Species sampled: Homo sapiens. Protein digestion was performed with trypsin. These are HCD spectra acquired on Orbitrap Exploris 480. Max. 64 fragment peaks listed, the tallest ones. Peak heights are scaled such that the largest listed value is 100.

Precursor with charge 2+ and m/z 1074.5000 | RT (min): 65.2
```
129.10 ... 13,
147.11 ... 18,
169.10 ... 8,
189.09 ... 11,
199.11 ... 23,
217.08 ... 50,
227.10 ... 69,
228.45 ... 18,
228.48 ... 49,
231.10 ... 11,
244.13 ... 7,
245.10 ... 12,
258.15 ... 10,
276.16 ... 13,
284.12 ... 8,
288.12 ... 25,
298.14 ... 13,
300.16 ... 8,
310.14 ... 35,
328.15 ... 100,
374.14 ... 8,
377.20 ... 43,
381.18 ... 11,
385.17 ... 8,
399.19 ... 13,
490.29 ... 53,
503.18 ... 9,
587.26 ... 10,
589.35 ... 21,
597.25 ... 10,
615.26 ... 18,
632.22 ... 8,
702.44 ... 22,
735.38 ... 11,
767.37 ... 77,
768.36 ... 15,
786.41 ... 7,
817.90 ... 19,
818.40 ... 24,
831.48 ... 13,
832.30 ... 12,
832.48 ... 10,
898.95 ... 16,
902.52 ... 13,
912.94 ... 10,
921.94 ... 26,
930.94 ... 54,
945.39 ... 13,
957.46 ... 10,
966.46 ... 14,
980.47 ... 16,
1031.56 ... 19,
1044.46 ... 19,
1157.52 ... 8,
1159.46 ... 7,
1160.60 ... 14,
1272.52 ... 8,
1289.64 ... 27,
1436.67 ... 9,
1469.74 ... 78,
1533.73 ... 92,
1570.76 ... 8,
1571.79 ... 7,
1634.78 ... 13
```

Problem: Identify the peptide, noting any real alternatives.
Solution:
- SEAPETPM[+15.9949]EEEAELVLTEK, probability 99%

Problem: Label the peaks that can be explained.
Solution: 147.11 y1 +K, 276.16 y2 +E, 377.20 y3 +T, 490.29 y4 +L, 589.35 y5 +V, 702.44 y6 +L, 831.48 y7 +E, 902.52 y8 +A, 1031.56 y9 +E, 1160.60 y10 +E, 1289.64 y11 +E, 1436.67 y12 +M[+15.9949], 1533.73 y13 +P, 767.37 y13 2+, 1634.78 y14 +T, 817.90 y14 2+, 930.94 y16 2+ +PE, 966.46 y17 2+ +A, 217.08 b2 +SE, 288.12 b3 +A, 385.17 b4 +P, 615.26 b6 +ET, 129.10 y1-H2O, 258.15 y2-H2O, 1469.74 y13-CH4SO, 898.95 y16-CH4SO 2+, 921.94 y16-H2O 2+, 957.46 y17-H2O 2+, 597.25 b6-H2O, 189.09 a2, 587.26 a6, 169.10 internal AP, 199.11 internal TP, 227.10 internal PE, 231.10 internal ET, 245.10 internal PM[+15.9949], 298.14 internal EAP, 310.14 internal PET-H2O, 328.15 internal PET, 374.14 internal PM[+15.9949]E, 399.19 internal APET, 503.18 internal PM[+15.9949]EE, 632.22 internal PM[+15.9949]EEE, 818.40 y14 2+ iso1

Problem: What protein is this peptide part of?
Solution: RRP12-like protein (RRP12, Q5JTH9), residues 72 to 90.

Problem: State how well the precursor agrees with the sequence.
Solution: The computed m/z is 1074.4987; the error is therefore +1.2 ppm.